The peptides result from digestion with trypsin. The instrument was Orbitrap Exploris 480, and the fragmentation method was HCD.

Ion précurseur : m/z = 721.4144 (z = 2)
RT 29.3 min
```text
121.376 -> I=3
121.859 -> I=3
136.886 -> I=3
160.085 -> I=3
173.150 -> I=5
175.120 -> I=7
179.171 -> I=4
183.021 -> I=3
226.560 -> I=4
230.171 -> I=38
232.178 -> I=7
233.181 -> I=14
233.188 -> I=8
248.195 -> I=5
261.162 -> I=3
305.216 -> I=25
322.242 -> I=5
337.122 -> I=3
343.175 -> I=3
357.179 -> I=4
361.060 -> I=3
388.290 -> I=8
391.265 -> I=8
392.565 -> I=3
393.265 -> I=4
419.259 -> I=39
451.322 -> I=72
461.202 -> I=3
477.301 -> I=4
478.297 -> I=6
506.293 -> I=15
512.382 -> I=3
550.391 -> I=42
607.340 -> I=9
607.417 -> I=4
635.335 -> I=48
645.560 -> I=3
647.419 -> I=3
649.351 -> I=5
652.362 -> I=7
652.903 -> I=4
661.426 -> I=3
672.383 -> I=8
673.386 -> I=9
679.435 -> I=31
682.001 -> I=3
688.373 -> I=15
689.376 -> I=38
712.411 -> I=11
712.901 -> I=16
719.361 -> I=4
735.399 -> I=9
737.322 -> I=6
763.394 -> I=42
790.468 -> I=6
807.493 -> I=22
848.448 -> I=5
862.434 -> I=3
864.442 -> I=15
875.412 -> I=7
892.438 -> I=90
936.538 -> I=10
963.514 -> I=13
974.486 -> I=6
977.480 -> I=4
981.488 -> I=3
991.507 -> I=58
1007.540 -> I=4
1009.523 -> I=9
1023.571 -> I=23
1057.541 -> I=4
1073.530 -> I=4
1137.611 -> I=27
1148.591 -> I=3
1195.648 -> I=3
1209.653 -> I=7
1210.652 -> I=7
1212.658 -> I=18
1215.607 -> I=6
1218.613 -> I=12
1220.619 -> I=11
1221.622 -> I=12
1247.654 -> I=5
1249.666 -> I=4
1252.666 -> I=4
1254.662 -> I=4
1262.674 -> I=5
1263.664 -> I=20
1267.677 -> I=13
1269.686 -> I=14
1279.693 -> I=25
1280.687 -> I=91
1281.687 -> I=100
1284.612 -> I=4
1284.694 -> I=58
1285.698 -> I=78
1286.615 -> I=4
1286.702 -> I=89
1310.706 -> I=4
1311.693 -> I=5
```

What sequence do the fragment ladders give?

Precursor (2+) at m/z 721.4144: neutral mass 1440.814 Da.

y series from the C-terminal end, starting value H2O + H+ (19.018):
y1 451.322: +432.304 = K(+304.21)
y2 550.391: +99.069 = V
y3 679.435: +129.044 = E
y4 807.493: +128.058 = Q
y5 936.538: +129.045 = E
y6 1023.571: +87.033 = S
Whole peptide (MH+) minus the last y ion: 418.25 = N with the terminal +304.21

b ladder, starting at 1.007 for a proton, read from the N-terminus:
b1 419.259: +418.252 = N with the terminal +304.21
b2 506.293: +87.034 = S
b3 635.335: +129.042 = E
b4 763.394: +128.059 = Q
b5 892.438: +129.044 = E
b6 991.507: +99.069 = V
Delta mass, final b ion to full peptide (MH+ minus water): 432.30 = K(+304.21)

We match the spectrum to [TMTpro]-NSEQEVK[TMTpro], calculated mass 1440.807 Da.

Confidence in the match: 0.99
Ions assigned:
| m/z | ion |
|---|---|
| 451.322 | y1 |
| 550.391 | y2 |
| 679.435 | y3 |
| 807.493 | y4 |
| 936.538 | y5 |
| 1023.571 | y6 |
| 419.259 | b1 |
| 506.293 | b2 |
| 635.335 | b3 |
| 763.394 | b4 |
| 892.438 | b5 |
| 991.507 | b6 |
| 661.426 | y3-H2O |
| 790.468 | y4-NH3 |
| 875.412 | b5-NH3 |
| 974.486 | b6-NH3 |
| 391.265 | a1 |
| 478.297 | a2 |
| 607.340 | a3 |
| 735.399 | a4 |
| 864.442 | a5 |
| 963.514 | a6 |
| 712.411 | parent-H2O++ |
| 712.901 | parent-NH3++ |
| 357.179 | internal-QEV |
| 305.216 | whole tag |